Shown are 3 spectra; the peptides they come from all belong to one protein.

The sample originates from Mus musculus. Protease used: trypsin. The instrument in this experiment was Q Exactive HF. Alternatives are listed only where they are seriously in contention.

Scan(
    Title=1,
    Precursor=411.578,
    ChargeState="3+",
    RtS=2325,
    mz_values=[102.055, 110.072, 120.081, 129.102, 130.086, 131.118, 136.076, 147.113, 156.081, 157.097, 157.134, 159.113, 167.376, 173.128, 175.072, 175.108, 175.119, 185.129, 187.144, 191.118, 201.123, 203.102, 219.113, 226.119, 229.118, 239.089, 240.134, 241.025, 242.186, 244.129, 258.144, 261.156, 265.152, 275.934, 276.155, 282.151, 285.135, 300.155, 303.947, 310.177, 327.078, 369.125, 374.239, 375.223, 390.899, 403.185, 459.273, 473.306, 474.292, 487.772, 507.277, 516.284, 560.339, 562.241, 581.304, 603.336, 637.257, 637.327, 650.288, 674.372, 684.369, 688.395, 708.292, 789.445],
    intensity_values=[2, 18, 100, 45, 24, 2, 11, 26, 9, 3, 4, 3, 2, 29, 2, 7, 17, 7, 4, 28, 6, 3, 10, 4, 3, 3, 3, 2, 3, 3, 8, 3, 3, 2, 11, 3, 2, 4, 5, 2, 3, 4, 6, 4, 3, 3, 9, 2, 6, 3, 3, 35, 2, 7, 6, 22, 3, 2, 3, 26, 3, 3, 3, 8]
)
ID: TTIKTGASVLNK
Probability: 99%
Peak assignments:
| m/z | ion |
|---|---|
| 147.113 | y1 |
| 261.156 | y2 |
| 374.239 | y3 |
| 473.306 | y4 |
| 560.339 | y5 |
| 688.395 | y7 |
| 789.445 | y8 |
| 459.273 | y9 2+ |
| 203.102 | b2 |
| 129.102 | y1-H2O |
| 130.086 | y1-NH3 |
| 244.129 | y2-NH3 |
| 175.108 | a2 |

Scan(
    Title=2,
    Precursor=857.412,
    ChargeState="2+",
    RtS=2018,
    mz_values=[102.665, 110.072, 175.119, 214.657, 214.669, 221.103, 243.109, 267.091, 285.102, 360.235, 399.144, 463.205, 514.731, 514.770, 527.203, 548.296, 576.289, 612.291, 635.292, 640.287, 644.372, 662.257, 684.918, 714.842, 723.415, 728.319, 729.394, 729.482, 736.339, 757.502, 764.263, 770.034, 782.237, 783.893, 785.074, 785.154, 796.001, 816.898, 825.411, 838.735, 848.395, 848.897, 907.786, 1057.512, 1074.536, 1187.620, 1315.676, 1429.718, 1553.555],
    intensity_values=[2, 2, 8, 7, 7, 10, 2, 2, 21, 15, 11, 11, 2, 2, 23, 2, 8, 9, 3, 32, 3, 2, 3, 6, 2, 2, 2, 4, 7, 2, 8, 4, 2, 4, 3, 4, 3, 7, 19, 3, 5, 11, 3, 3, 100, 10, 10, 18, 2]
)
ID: M(+15.99)HNQIPQITC(+57.02)DGKR
Probability: 99%
Peak assignments:
| m/z | ion |
|---|---|
| 175.119 | y1 |
| 360.235 | y3 |
| 635.292 | y5 |
| 736.339 | y6 |
| 1074.536 | y9 |
| 1187.620 | y10 |
| 1315.676 | y11 |
| 1429.718 | y12 |
| 783.893 | y13 2+ |
| 285.102 | b2 |
| 399.144 | b3 |
| 527.203 | b4 |
| 640.287 | b5 |
| 1057.512 | y9-NH3 |
| 221.103 | b2-CH4SO |
| 267.091 | b2-H2O |
| 463.205 | b4-CH4SO |
| 576.289 | b5-CH4SO |
| 612.291 | a5 |
| 825.411 | parent-CH4SO 2+ |
| 848.897 | parent-NH3 2+ |
| 243.109 | internal NQ |
| 110.072 | imm(H) |

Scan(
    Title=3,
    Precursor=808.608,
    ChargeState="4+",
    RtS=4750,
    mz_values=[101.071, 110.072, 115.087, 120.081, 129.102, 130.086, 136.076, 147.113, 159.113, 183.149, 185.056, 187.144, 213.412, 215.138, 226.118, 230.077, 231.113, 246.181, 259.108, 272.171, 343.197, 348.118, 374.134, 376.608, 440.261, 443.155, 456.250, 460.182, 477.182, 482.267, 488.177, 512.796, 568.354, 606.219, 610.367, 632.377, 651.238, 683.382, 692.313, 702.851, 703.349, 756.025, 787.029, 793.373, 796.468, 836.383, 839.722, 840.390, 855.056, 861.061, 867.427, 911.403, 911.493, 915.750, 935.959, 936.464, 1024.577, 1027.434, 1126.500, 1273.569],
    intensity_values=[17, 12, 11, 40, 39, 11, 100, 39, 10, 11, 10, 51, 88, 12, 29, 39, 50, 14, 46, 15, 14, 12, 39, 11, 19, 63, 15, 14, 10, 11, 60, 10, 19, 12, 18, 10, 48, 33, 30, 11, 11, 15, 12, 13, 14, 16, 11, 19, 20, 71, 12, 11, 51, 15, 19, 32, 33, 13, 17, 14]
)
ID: (-17.03)-QFDNYGEEFTM(+15.99)HDTIGC(+57.02)YLDIDKGHVK
Probability: 99%
Peak assignments:
| m/z | ion |
|---|---|
| 147.113 | y1 |
| 246.181 | y2 |
| 440.261 | y4 |
| 568.354 | y5 |
| 683.382 | y6 |
| 796.468 | y7 |
| 911.493 | y8 |
| 456.250 | y8 2+ |
| 1024.577 | y9 |
| 512.796 | y9 2+ |
| 702.851 | y12 2+ |
| 867.427 | y15 2+ |
| 935.959 | y16 2+ |
| 756.025 | y19 3+ |
| 861.061 | y22 3+ |
| 259.108 | b2 |
| 374.134 | b3 |
| 488.177 | b4 |
| 651.238 | b5 |
| 129.102 | y1-H2O |
| 130.086 | y1-NH3 |
| 231.113 | a2 |
| 460.182 | a4 |
| 187.144 | internal TI-CO |
| 215.138 | internal TI |
| 230.077 | internal DN |
| 101.071 | imm(Q) |
| 110.072 | imm(H) |
| 120.081 | imm(F) |
| 136.076 | imm(Y) |
| 703.349 | y12 2+ isotope |
| 936.464 | y16 2+ isotope |

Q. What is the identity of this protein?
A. ATP-dependent RNA helicase DDX1 (Ddx1, Q91VR5).

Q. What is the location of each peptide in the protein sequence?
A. TTIKTGASVLNK (79-90), QFDNYGEEFTMHDTIGCYLDIDKGHVK (178-204), MHNQIPQITCDGKR (387-400).

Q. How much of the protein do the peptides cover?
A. Covered residues: 53/740 (7%).